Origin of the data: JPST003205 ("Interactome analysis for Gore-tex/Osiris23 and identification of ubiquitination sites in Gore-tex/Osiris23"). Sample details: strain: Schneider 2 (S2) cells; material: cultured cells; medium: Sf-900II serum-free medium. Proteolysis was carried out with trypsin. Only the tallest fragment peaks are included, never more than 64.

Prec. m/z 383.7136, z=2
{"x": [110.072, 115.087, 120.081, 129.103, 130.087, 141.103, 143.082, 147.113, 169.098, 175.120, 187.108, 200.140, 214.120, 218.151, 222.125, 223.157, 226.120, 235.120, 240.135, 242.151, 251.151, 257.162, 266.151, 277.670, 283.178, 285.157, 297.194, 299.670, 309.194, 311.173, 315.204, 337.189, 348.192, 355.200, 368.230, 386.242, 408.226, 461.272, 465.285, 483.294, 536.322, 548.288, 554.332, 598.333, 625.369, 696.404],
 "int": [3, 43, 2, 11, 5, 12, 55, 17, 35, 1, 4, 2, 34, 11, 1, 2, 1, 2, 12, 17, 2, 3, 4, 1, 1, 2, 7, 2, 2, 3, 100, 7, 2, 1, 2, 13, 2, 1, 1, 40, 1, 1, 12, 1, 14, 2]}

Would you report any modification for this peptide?
No, there is none to report.

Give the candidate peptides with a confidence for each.
APHLSNK (confidence 95%)

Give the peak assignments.
  169.10 b(2)
  147.11 y(1)
  141.10 a(2)
  129.10 y(1)-H2O
  130.09 y(1)-NH3
  110.07 immonium H
  348.19 y(3)
  299.67 y(5)(2+)
  461.27 y(4)
  598.33 y(5)
Another precursor seems to contribute: AAAAPAPAK, 2+, precursor 384.22. Ions: b(2) 143.08, b(3) 214.12, y(2) 218.15, b(4) 285.16, y(3) 315.20, y(4) 386.24, y(5) 483.29, y(6) 554.33, y(7) 625.37, y(8) 696.40